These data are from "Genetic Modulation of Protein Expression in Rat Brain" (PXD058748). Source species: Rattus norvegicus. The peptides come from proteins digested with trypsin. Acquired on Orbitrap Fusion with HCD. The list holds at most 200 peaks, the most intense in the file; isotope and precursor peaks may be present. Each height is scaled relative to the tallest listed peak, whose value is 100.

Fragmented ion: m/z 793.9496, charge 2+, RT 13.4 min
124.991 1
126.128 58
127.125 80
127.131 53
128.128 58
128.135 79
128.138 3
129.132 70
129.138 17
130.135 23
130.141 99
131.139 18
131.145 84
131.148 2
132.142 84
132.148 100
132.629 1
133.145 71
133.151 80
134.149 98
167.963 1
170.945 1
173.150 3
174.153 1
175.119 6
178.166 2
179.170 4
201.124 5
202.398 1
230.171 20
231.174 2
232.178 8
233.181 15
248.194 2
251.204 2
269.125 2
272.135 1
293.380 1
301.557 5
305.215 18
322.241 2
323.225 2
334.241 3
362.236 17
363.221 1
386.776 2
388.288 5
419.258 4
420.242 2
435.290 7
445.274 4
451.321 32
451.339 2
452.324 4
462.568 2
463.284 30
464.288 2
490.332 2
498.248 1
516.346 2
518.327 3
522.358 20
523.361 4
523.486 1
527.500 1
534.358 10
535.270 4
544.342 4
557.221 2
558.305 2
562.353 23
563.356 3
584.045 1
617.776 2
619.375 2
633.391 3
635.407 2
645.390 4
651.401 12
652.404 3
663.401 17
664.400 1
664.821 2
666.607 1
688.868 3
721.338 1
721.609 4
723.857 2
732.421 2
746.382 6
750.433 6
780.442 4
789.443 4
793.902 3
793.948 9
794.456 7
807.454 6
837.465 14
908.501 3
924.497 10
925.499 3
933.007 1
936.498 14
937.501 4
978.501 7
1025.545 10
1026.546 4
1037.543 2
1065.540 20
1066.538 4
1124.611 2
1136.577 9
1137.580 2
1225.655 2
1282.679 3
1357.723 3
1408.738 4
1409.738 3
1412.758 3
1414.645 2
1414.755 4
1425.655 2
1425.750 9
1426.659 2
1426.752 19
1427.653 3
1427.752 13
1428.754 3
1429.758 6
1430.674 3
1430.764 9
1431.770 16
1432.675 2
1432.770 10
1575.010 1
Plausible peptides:
1. [TMTpro]-GTVTSGEEAK[TMTpro] (prob. 0.99)
Mods: a TMTpro tag on the N-terminus and a TMTpro tag on K10; Molecular formula: C55[13C]14H117N13[15N]4O24; Calculated monoisotopic mass: 1585.8808 Da; Matched intensity: 84%; Bonds covered: 9 of 9; Source protein: Chromodomain helicase DNA binding protein 2 (Chd2, A0A0G2KA92); Observed mass: 1585.885 Da; Order not shown by the fragments: none
Fragment matches:
mz,ion
132.15,tag reporter
130.14,tag reporter
134.15,tag reporter
131.15,tag reporter
132.14,tag reporter
127.13,tag reporter
133.15,tag reporter
128.14,tag reporter
133.15,tag reporter
129.13,tag reporter
128.13,tag reporter
126.13,tag reporter
127.13,tag reporter
451.32,y_1
463.28,b_2
130.14,tag reporter
562.35,b_3
1065.54,b_8
522.36,y_2
131.14,tag reporter
305.22,whole tag
663.40,b_4
362.24,b_1
129.14,tag reporter
837.47,y_5
936.50,b_7
651.40,y_3
1025.55,y_7
924.50,y_6
534.36,a_3
1136.58,b_9
793.95,precursor^2
794.46,precursor^2 13C
435.29,a_2
750.43,b_5
807.45,b_6
201.12,int(TV)
544.34,b_3-18
780.44,y_4
1066.54,b_8 13C
645.39,b_4-18
937.50,b_7 13C
1026.55,y_7 13C
445.27,b_2-18
452.32,y_1 13C
789.44,b_6-18
523.36,y_2 13C
633.39,y_3-18
925.50,y_6 13C
908.50,a_7
563.36,b_3 13C
128.14,tag reporter
334.24,a_1
652.40,y_3 13C
464.29,b_2 13C
732.42,b_5-18
1137.58,b_9 13C
1037.54,a_8
1225.66,y_9
131.15,tag reporter
1124.61,y_8
635.41,a_4
664.40,b_4 13C